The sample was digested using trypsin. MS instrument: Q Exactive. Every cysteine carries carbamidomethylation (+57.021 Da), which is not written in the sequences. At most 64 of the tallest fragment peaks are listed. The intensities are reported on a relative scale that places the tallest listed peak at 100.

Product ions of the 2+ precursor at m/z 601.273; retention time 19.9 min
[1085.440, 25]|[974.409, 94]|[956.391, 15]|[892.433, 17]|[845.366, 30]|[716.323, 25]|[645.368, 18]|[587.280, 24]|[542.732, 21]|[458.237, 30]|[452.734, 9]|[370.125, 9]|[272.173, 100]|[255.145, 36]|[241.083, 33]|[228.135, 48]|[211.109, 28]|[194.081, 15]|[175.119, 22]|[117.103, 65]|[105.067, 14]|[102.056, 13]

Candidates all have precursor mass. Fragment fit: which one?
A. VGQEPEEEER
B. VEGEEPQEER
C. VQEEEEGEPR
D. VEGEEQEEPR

C fits best. b and y ions matched to peaks: 1 for A, 1 for B, 8 for C and 2 for D.

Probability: 0.99
Assigned peaks: 102.056 is imm E; 175.119 is y1; 211.109 is b2-NH3; 228.135 is b2; 255.145 is y2-NH3; 272.173 is y2; 458.237 is y4; 542.732 is y9-H2O^2; 587.280 is y5; 716.323 is y6; 845.366 is y7; 956.391 is y8-H2O; 974.409 is y8; 1085.440 is y9-NH3